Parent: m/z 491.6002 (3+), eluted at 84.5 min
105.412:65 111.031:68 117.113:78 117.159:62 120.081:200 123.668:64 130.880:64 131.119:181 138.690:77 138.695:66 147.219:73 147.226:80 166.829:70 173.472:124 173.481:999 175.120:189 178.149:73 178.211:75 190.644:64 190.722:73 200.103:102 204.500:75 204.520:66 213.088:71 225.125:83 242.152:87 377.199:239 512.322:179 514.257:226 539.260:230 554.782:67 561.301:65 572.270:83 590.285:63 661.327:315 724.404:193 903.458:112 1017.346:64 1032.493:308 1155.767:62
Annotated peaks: 175.120 -> y1 | 539.260 -> y4 | 512.322 -> b4 | 724.404 -> b6
Candidate peptides:
* REILPDPLYNSR 90%
Modifications: none
Chemical formula: C65H105N19O20
Calculated monoisotopic mass: 1471.7783 Da
Error: +0.3 ppm
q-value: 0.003
Precursor neutral mass: 1471.779 Da
Probably mixed in: IQAQEELFHAMR, charge 3, m/z 491.58; its peaks: 242.152 -> b2 | 377.199 -> y3 | 514.257 -> y4 | 661.327 -> y5 | 1032.493 -> y8

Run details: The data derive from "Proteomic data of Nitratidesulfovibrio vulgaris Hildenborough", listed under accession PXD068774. The sample was taken from Nitratidesulfovibrio vulgaris str. Hildenborough. Sample details: strain: Hildenborough DSM 644; material: whole cell pellet; treatment: no sulfamethoxazole; dose: 0 µM; medium: hydrogen, acetate, sulfate; time: day 31, late stationary phase; extract: tryptic digest of crude extract. The peptides result from digestion with trypsin. Spectra were recorded on Orbitrap Fusion using HCD fragmentation.